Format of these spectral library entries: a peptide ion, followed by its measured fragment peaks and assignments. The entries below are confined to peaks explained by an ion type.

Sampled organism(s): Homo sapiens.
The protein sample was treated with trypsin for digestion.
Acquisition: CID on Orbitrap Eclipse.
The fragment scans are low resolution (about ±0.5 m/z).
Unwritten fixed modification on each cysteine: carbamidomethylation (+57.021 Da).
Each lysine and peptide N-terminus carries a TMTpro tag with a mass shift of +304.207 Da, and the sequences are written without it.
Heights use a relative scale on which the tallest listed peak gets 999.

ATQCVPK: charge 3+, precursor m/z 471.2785
274.7	450	y2++
324.3	20	y3++
383.1	107	b4++
404.2	25	y4++
423.9	28	b5-H2O++
432.7	767	b5++
451.2	76	y1
548.4	999	y2
549.5	36	y2 iso1
765.4	57	b4
864.5	133	b5
Conf.: 99%

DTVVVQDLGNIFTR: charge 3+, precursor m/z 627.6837
276.2	112	y2
423.3	447	y3
521.3	68	b2
531.3	525	b7++
536.3	100	y4
582.0	324	y10++
587.9	367	b8++
592.3	76	a3
602.4	105	b3-H2O
616.3	165	b9++
620.4	100	b3
650.4	200	y5
673.6	71	b10++
707.4	863	y6
708.5	93	y6 iso1
719.4	883	b4
720.4	121	b4 iso1
730.0	999	b11++
803.5	225	b12++ or y7-NH3
818.6	484	b5
820.5	186	y7
854.0	184	b13++
935.5	298	y8
936.4	73	y8 iso1
1061.6	129	b7
1063.5	177	y9
Conf.: 99%

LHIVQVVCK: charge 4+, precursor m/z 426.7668
306.3	307	y2++
356.0	119	y3++
448.4	191	b5++
451.4	132	y1
452.4	11	y1 iso1
498.0	999	b6++
547.5	441	b7++
611.4	380	y2
612.3	65	y2 iso1
Conf.: 99%

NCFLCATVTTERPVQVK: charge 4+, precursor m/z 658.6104
451.4	121	y1
452.3	37	y1 iso1
550.4	48	y2
579.4	50	b2
580.6	280	y7++
586.4	181	b7++
626.8	564	b8-H2O++
630.9	227	y8++
681.6	999	y9++
686.5	111	b9++
726.4	73	b3
727.9	126	b10-H2O++
731.1	201	y10++
781.7	159	y11++
817.1	71	y12++
839.5	86	b4
879.7	125	b12++
897.2	78	y13++
1070.6	32	b6
Conf.: 99%